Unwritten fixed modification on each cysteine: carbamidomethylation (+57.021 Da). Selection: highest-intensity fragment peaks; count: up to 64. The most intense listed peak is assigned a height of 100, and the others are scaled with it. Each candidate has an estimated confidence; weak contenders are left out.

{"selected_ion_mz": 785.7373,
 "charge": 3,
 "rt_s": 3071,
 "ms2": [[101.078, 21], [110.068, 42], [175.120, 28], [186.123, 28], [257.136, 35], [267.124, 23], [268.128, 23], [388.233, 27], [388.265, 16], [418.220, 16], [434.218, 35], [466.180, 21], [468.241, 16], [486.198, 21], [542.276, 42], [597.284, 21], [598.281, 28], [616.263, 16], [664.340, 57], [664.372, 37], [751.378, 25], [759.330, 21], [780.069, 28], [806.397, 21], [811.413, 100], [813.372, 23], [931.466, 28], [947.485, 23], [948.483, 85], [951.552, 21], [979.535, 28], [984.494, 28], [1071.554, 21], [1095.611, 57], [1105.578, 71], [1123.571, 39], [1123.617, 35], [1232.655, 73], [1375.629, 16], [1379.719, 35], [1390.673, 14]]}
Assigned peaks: 175.120 [y_1], 388.233 [y_3], 664.340 [y_5], 811.413 [y_6], 948.483 [y_7], 1071.554 [y_18^2+], 542.276 [b_5], 979.535 [b_9], 1123.571 [b_11], 984.494 [b_17^2+], 931.466 [y_7-NH3], 1105.578 [b_11-H2O], 1390.673 [b_13-NH3], 186.123 [a_2], 780.069 [prec-NH3^3+]
Proposed sequence: NVGDRPVQIGSHFHFFEVNR
Estimated confidence: very likely, 90%
Chemical formula: C106H155N33O29
Error: +9.9 ppm
Matched intensity: 46%
Protein match: Urease subunit alpha (ureA, P14916)
Residues: 133-152
Species: Helicobacter pylori
Order not shown by the fragments: N1-V2, G3-R5, P6-I9, G10-S11, H12-F13, F16-E17, V18-N19

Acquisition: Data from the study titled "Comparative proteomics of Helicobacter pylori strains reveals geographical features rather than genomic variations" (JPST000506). Sample conditions: organism: Helicobacter pylori. The protease used was trypsin.